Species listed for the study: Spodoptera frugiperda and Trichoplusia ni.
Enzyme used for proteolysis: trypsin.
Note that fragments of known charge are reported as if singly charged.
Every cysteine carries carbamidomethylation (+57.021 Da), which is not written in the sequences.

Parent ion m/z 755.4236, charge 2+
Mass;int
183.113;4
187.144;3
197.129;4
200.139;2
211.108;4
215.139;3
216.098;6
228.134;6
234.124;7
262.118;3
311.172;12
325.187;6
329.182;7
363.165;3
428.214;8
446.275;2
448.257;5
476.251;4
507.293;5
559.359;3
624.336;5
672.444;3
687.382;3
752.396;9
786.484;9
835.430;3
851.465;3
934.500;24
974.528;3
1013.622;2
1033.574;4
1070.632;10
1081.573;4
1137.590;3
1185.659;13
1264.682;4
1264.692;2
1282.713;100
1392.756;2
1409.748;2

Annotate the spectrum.
446.275 is y4, 559.359 is y5, 672.444 is y6, 786.484 is y7, 1070.632 is y10, 1185.659 is y11, 1282.713 is y12, 228.134 is b2, 325.187 is b3, 1264.692 is y12-H2O, 1392.756 is y13-H2O, 211.108 is b2-NH3, 200.139 is a2, 187.144 is int LT-CO, 197.129 is int LT-H2O, 215.139 is int LT

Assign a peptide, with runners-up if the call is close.
  VQPN[Deamidated]GNINLLTGIR, probability 99%

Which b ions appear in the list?
b2 and b3.